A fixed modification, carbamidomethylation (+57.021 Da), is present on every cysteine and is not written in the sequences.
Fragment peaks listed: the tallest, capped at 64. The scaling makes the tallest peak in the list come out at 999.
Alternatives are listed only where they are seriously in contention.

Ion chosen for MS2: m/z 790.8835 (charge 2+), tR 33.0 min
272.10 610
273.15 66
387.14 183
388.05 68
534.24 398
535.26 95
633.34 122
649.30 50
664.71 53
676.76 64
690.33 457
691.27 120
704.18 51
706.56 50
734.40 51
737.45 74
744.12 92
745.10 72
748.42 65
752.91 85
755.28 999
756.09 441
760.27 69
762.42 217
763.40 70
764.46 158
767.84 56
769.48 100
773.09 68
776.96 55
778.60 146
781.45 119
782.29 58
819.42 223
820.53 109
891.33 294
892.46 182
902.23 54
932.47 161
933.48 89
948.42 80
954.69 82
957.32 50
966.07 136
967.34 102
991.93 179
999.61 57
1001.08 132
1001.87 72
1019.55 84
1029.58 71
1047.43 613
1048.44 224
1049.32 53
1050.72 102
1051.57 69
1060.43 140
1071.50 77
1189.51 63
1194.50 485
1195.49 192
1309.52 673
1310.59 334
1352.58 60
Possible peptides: {"VEYEQLEGVFDPR": "99%"}
Modified residues: none | Elemental formula: C71H105N17O24 | Calculated monoisotopic mass: 1579.7518 Da | Bond coverage: 10 of 12 | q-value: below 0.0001
Explained peaks:
| m/z | ion |
|---|---|
| 272.10 | y2 |
| 387.14 | y3 |
| 388.05 | y3 M+1 |
| 534.24 | y4 |
| 535.26 | y4 M+1 |
| 633.34 | y5 |
| 649.30 | b5 |
| 676.76 | y11^2+ |
| 690.33 | y6 |
| 691.27 | y6 M+1 |
| 734.40 | a6 |
| 762.42 | b6 |
| 763.40 | b6 M+1 |
| 819.42 | y7 |
| 820.53 | y7 M+1 |
| 891.33 | b7 |
| 892.46 | b7 M+1 |
| 932.47 | y8 |
| 933.48 | y8 M+1 |
| 948.42 | b8 |
| 1029.58 | b9-H2O |
| 1047.43 | b9 |
| 1048.44 | b9 M+1 |
| 1060.43 | y9 |
| 1189.51 | y10 |
| 1194.50 | b10 |
| 1195.49 | b10 M+1 |
| 1309.52 | b11 |
| 1310.59 | b11 M+1 |
| 1352.58 | y11 |

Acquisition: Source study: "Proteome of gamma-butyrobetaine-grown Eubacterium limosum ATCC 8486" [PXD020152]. The sample is from Eubacterium limosum. Experimental condition: strain: ATCC 8486; genome: CP019962.1; material: cells; treatment: gamma-butyrobetaine as growth substrate; dose: 50 mM; medium: defined anaerobic low salt medium. Proteins were digested with trypsin. What were the spectra measured on? Orbitrap Fusion. Fragments were measured at unit resolution, so match them within 0.5 m/z.